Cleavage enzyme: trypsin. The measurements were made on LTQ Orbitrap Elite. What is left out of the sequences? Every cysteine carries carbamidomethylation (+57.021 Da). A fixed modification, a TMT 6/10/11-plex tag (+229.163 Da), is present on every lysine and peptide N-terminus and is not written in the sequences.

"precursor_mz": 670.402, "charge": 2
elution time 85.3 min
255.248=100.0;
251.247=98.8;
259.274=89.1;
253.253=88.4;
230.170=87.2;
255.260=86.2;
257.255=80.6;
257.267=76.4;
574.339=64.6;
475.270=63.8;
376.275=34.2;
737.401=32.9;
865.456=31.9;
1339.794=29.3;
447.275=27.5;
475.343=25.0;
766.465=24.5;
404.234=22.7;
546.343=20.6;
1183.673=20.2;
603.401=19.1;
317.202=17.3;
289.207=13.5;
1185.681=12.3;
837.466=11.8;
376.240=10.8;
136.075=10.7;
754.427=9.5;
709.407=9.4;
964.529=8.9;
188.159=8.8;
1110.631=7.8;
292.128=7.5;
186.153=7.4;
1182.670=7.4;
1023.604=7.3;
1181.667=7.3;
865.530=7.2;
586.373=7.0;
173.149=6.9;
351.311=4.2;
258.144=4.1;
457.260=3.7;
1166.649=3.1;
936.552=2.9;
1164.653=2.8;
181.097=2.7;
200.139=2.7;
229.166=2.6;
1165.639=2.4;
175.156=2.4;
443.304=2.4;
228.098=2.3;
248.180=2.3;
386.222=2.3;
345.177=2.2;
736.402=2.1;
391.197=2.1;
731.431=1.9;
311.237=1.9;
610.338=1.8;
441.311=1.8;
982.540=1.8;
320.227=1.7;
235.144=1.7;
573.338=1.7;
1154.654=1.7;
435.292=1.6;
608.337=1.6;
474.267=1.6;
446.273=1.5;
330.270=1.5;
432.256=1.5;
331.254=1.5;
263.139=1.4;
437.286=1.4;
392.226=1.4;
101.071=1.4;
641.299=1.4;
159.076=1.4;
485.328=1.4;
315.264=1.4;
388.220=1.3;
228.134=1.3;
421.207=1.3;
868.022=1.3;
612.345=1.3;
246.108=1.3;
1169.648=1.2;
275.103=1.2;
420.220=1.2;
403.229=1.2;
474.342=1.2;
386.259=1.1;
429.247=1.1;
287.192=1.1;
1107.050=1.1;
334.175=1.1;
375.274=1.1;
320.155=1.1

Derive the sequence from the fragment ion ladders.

With m/z 670.402 and charge 2+, the precursor has a neutral mass of 1338.789 Da.

y series read C-terminus first; origin at water plus a proton (19.018):
y1 376.275: +357.257 = K(+229.16)
y2 475.343: +99.068 = V
y3 603.401: +128.058 = Q
y4 766.465: +163.064 = Y
y5 865.530: +99.065 = V
y7 1023.604: +158.074 = a gap consistent with A + S, or G + T
From the final y ion to the whole peptide (MH+): 316.19 = S with the terminal +229.16

We read the b series from the N-terminus, starting from a proton (1.007):
b1 317.202: +316.195 = S with the terminal +229.16
b2 404.234: +87.032 = S
b3 475.270: +71.036 = A
b4 574.339: +99.069 = V
b5 737.401: +163.062 = Y
b6 865.456: +128.055 = Q
b7 964.529: +99.073 = V
The gap from the last b ion to the whole peptide (MH+, less water) is 357.26, which corresponds to K(+229.16)

Assigned peptide SSAVYQVK, theoretical mass 1338.791 Da.

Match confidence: 99%
Annotated peaks:
ion	m/z
imm. Q	101.071
imm. Y	136.075
whole tag	230.170
int(SAV)	258.144
a1	289.207
b1	317.202
int(AVY)	334.175
a2	376.240
y1	376.275
b2-H2O	386.222
int(VYQ)	391.197
b2	404.234
int(SAVY)	421.207
a3	447.275
b3-H2O	457.260
b3	475.270
y2	475.343
a4	546.343
b4	574.339
y3-NH3	586.373
y3	603.401
a5	709.407
b5	737.401
y4	766.465
a6	837.466
b6	865.456
y5	865.530
b7	964.529
y7	1023.604
precursor	1339.794